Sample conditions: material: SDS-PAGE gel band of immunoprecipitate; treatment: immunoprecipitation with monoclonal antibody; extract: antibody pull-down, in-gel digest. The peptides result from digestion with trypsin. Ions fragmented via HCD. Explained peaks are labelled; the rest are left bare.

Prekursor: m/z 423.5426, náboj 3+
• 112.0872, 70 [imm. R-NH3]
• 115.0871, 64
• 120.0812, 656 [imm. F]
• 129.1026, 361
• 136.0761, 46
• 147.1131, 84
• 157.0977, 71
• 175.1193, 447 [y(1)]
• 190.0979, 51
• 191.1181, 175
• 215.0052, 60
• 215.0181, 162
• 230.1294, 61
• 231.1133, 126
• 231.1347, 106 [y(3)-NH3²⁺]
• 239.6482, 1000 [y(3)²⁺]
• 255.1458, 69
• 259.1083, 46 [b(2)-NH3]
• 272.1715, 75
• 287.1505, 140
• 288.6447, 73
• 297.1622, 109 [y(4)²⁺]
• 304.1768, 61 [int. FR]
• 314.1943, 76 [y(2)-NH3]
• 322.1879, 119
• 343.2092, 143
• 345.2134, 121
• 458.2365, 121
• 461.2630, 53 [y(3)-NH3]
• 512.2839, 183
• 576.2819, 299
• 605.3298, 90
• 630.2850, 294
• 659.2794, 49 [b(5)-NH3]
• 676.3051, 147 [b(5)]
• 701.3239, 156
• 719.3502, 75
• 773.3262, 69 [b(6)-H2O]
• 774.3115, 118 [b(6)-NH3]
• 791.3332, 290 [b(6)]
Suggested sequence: QFREDDFRR
Probability: 0.90
PTMs: none
Formula: C54H81N19O17
Precursor mass error: +0.1 ppm
Intensity explained: 51%
Cleavages seen: 3 of 8
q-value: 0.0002
Protein: Serine hydroxymethyltransferase, mitochondrial (SHMT2, P34897)
Location: 435-443
Protein's organism: Homo sapiens
Precursor neutral mass: 1267.606 Da
Order not fixed by the main ion series: Q1-D5, F7-R8